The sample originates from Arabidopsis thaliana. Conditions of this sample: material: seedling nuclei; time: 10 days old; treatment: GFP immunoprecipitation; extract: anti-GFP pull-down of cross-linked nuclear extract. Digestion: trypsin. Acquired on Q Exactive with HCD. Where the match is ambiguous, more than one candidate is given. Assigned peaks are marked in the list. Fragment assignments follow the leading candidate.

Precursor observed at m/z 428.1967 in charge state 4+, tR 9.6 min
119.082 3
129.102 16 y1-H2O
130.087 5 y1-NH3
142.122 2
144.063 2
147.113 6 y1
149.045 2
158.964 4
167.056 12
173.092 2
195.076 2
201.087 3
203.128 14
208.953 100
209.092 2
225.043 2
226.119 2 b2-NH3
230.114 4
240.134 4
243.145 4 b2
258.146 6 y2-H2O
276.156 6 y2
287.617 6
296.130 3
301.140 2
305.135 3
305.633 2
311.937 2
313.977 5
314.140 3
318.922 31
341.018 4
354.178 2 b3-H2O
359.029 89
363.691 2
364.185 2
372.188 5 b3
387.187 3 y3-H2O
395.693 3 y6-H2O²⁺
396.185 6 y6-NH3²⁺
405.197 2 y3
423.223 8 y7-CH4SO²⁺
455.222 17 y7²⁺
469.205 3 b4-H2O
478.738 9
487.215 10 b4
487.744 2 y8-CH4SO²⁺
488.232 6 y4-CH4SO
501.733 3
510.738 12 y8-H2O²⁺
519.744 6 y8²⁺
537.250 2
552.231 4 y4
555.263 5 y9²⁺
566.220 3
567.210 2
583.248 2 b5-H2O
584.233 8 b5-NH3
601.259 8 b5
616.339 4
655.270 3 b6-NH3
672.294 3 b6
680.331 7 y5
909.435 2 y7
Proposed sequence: KNEDNAETQKM[Oxidation]EEK
Estimated probability: 0.99
Mods: oxidation on M11; Elemental formula: C67H112N20O30S; Calculated monoisotopic mass: 1708.7574 Da; Share of listed intensity explained: 34%; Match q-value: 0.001; Measured neutral mass: 1708.758 Da; Order not shown by the fragments: K1-N2, T8-Q9